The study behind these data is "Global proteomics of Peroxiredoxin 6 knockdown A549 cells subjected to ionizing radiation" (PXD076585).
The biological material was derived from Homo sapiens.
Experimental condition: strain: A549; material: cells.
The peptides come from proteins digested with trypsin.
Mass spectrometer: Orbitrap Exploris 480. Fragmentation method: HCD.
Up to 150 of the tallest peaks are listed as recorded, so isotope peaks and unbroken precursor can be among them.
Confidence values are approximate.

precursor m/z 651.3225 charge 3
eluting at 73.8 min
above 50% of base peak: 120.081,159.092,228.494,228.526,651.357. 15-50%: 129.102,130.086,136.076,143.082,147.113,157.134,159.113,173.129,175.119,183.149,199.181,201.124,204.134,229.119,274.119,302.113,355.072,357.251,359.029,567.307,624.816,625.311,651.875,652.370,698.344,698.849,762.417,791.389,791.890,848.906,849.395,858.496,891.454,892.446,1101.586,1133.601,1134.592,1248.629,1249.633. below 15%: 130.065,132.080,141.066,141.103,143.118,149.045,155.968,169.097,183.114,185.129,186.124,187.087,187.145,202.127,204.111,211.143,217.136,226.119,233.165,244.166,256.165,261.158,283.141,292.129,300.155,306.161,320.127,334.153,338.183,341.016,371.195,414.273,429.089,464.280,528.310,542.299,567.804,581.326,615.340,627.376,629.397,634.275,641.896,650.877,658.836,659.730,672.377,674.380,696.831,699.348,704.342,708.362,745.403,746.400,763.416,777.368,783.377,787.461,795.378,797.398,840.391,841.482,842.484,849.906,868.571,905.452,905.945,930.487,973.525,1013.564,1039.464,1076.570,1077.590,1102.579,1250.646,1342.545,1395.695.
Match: AAIDWFDGK(cam)EFSGNPIK
Conf.: 85%
Other possibilities: none close
Modifications: carbamidomethylation on K9
Calculated monoisotopic mass: 1950.9476 Da
Precursor error: -1.0 ppm
Intensity explained: 40%
Protein match: RNA-binding protein FUS (FUS, P35637)
Order not fixed by the main ion series: G13-N14, P15-I16
Peak labels:
120.081	imm F
129.102	y1-H2O
130.086	y1-NH3
143.082	b2
147.113	y1
159.092	imm W
256.165	b3
274.119	int. FSG-H2O
292.129	int. FSG
300.155	int. AID
320.127	int. FDG
357.251	y3
371.195	b4
528.310	y5
567.307	y10²⁺
567.804	y10²⁺ iso1
615.340	y6
624.816	y11²⁺
698.344	y12²⁺
698.849	y12²⁺ iso1
699.348	y12²⁺ iso2
704.342	b6
745.403	y7-NH3
746.400	y7-NH3 iso1
762.417	y7
763.416	y7 iso1
791.389	y13²⁺
791.890	y13²⁺ iso1
840.391	y14-NH3²⁺
848.906	y14²⁺
891.454	y8
905.452	y15²⁺
1076.570	y9
1133.601	y10
1248.629	y11
1249.633	y11 iso1
1250.646	y11 iso2
1395.695	y12